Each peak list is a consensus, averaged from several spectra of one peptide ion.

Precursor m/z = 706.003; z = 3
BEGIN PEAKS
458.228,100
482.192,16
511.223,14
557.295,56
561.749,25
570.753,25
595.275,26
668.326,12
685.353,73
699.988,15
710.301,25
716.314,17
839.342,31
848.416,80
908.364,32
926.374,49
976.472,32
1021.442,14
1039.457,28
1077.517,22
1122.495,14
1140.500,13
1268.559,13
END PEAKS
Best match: HNTEIDESLTQYQVPADR [firm]
PTMs: none
Calculated monoisotopic mass: 2114.9869 Da
Order not fixed by the main ion series: H1-E4, P15-R18
Fragment assignments: [(458.228, "y4"), (482.192, "b4"), (511.223, "b9-18^2+"), (557.295, "y5"), (561.749, "b10-18^2+"), (570.753, "b10^2+"), (595.275, "b5"), (668.326, "y6-17"), (685.353, "y6"), (699.988, "precursor-18^3+"), (710.301, "b6"), (716.314, "b12^2+"), (839.342, "b7"), (848.416, "y7"), (908.364, "b8-18"), (926.374, "b8"), (976.472, "y8"), (1021.442, "b9-18"), (1039.457, "b9"), (1077.517, "y9"), (1122.495, "b10-18"), (1140.500, "b10"), (1268.559, "b11")]

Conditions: Derived from Zea mays. Ion dissociation was performed by CID.